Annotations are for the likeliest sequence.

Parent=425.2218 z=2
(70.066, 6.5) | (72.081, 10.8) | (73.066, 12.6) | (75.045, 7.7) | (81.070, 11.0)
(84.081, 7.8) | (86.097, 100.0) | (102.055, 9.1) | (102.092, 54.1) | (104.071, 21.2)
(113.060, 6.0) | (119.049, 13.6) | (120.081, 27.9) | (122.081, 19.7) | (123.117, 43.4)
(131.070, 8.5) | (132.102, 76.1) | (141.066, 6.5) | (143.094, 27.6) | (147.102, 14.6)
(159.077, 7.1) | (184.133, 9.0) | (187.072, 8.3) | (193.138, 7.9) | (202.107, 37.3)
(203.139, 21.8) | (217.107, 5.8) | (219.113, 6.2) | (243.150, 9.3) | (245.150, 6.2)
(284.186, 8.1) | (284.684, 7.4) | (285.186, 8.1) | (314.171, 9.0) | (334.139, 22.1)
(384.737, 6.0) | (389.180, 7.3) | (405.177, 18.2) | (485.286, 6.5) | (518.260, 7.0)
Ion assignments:
mz,ion
132.102,y1 +L
203.139,y2 +A
187.072,b2 +AD
334.139,b3 +F
405.177,b4 +A
518.260,b5 +I
314.171,y3-H2O
159.077,a2
219.113,int FA
86.097,imm. L/I
102.055,imm. E
120.081,imm. F
Best match: ADFAIEAL
Match confidence: fair
Next best: ADFALEAL, speculative

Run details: The sample is from Homo sapiens. Digestion enzyme: none used. These are HCD spectra acquired on Q Exactive.